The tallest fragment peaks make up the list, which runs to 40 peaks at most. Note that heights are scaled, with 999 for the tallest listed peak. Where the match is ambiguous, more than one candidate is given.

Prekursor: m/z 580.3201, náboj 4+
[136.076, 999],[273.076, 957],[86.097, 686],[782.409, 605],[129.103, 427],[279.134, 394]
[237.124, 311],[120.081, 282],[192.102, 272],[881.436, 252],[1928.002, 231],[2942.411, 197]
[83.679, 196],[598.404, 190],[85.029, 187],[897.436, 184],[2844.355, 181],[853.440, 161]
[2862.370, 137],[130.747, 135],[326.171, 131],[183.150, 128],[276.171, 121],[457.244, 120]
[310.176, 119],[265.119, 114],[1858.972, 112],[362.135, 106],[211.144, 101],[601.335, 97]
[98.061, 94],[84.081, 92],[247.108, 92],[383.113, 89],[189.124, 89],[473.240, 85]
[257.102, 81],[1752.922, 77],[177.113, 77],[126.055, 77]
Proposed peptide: TKRVLPPNWKYESSTASALVA
Probability correct: 0.60
Explained peaks:
[136.076, 999] (Imm-Y),[273.076, 957] (none),[86.097, 686] (Imm-L/I),[782.409, 605] (none),[129.103, 427] (none),[279.134, 394] (none)
[237.124, 311] (none),[120.081, 282] (none),[192.102, 272] (none),[881.436, 252] (none),[1928.002, 231] (b(17)-H2O),[2942.411, 197] (none)
[83.679, 196] (none),[598.404, 190] (b(5)),[85.029, 187] (none),[897.436, 184] (none),[2844.355, 181] (none),[853.440, 161] (none)
[2862.370, 137] (none),[130.747, 135] (none),[326.171, 131] (none),[183.150, 128] (none),[276.171, 121] (none),[457.244, 120] (none)
[310.176, 119] (none),[265.119, 114] (none),[1858.972, 112] (b(16)),[362.135, 106] (none),[211.144, 101] (none),[601.335, 97] (none)
[98.061, 94] (none),[84.081, 92] (Imm-K-NH3),[247.108, 92] (none),[383.113, 89] (none),[189.124, 89] (y(2)),[473.240, 85] (none)
[257.102, 81] (none),[1752.922, 77] (none),[177.113, 77] (none),[126.055, 77] (none)

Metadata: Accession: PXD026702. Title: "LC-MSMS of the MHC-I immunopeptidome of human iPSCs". Sample species: Homo sapiens. Was there a digestion step? No, the peptides were measured without protease treatment. Data were collected on Q Exactive HF.